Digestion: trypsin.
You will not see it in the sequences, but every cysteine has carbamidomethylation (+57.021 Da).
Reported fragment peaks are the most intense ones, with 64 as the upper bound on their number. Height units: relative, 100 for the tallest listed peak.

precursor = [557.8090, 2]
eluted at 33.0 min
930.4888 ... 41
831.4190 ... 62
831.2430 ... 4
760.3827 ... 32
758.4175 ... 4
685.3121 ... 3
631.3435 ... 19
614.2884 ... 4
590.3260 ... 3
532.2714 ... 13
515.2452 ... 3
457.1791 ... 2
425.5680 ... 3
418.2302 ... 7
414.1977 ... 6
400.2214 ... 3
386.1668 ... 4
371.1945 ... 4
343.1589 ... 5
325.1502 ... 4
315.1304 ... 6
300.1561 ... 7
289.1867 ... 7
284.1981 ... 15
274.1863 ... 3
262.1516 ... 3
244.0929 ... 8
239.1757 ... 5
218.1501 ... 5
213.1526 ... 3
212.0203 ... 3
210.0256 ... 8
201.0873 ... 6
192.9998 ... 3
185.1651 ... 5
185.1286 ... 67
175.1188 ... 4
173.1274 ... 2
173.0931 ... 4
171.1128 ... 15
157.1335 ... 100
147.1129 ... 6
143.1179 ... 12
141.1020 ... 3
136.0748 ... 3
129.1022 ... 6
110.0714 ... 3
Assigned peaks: y1 (147.1129), y2 (218.1501), y3 (289.1867), y4 (418.2302), y5 (532.2714), y6 (631.3435), y7 (760.3827), y8 (831.4190), y9 (930.4888), b2 (185.1286), b3 (284.1981), y1-H2O (129.1022), y4-H2O (400.2214), y5-NH3 (515.2452), a2 (157.1335), int. VA-CO (143.1179), int. VA (171.1128), int. AE-CO (173.0931), int. AE (201.0873), int. NE (244.0929), int. VAE (300.1561), int. NEA (315.1304), int. EVN-H2O (325.1502), int. EVN (343.1589), int. NEAA (386.1668), int. AEVN (414.1977)
Top hit: AIVAEVNEAAK [confident, 99%]
Chemical formula: C48H83N13O17 | Calculated mass: 1113.6030 Da | Precursor mass error: +0.4 ppm | Bond coverage: 9 of 10 | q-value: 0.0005 | Precursor neutral mass: 1113.603 Da